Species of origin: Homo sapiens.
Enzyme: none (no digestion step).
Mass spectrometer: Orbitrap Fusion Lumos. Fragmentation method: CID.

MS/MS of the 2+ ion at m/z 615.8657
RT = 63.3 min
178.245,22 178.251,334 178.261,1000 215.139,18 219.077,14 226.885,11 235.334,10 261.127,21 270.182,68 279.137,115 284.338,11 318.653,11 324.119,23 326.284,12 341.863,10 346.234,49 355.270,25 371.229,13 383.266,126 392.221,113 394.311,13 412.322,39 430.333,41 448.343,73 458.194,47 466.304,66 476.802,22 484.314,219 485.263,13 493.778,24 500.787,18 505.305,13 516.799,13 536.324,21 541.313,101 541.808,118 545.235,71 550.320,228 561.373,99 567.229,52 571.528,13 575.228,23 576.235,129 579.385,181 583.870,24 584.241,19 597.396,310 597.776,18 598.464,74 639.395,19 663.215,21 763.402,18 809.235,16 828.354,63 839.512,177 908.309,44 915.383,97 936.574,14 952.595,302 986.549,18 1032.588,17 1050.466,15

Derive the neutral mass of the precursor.
It comes to 1229.717 Da, via (m/z − 1.00728) × 2.

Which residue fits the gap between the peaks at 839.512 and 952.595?
Difference 113.083, in line with leucine or isoleucine (L/I) (residue mass 113.084).

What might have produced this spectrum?
VVIRGNSIIM[+15.9949]L
ID confidence: 0.99

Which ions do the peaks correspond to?
y2-CH4SO (215.139); y2-H2O (261.127); y2 (279.137); y3 (392.221); b9++ (476.802); y4 (505.305); y9++ (516.799); b10-H2O++ (541.313); b10-NH3++ (541.808); b10++ (550.320); parent-CH4SO++ (583.870); b6 (639.395); y7 (763.402); b8 (839.512); b9 (952.595); y9 (1032.588)

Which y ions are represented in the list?
y2, y3, y4, y7 and y9.